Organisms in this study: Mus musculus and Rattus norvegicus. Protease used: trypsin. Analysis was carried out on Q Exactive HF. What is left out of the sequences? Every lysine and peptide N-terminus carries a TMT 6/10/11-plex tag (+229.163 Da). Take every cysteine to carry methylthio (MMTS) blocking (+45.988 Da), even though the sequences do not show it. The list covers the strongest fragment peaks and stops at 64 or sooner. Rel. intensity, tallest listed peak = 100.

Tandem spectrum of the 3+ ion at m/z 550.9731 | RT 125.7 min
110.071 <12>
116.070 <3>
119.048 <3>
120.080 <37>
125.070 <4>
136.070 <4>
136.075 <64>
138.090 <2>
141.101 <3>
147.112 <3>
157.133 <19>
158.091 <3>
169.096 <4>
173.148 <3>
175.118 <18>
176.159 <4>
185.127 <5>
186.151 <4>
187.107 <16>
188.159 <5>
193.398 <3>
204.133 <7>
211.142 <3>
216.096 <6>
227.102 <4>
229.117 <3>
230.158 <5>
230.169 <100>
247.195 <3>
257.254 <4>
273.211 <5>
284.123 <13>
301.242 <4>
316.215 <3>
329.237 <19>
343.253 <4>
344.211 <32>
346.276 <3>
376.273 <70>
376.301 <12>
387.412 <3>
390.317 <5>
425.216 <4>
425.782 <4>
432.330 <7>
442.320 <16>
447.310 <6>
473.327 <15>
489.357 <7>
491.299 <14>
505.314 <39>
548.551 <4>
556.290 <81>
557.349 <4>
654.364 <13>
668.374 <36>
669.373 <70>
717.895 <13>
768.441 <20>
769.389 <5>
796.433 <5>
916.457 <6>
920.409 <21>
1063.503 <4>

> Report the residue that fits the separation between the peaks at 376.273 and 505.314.
The gap is 129.041, which matches glutamate (E), residue mass 129.043.

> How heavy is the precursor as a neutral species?
1649.897 Da. Working: subtract the proton mass 1.00728 from the m/z, then multiply by 3.

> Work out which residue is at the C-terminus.
Lysine (K)

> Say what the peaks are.
y1 +K 376.273, y2 +E 505.314, y3 +Y 668.374, y4 +Q 796.433, b1 +N 344.211, b3 +PD 556.290, b4 +L 669.373, b5 +V 768.441, a1 316.215, int. VS-H2O 169.096, int. VS 187.107, int. SQ 216.096, int. DL 229.117, imm Y 136.075, intact tag 230.169

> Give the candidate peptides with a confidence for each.
NPDLVSQYEK
Confidence: 99%

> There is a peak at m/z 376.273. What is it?
Identity of m/z 376.273: y1 - the last residue (K), charge 1+.

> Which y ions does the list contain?
y1, y2, y3 and y4.

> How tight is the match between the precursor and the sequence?
Error -3.4 ppm vs. calculated m/z 550.9750.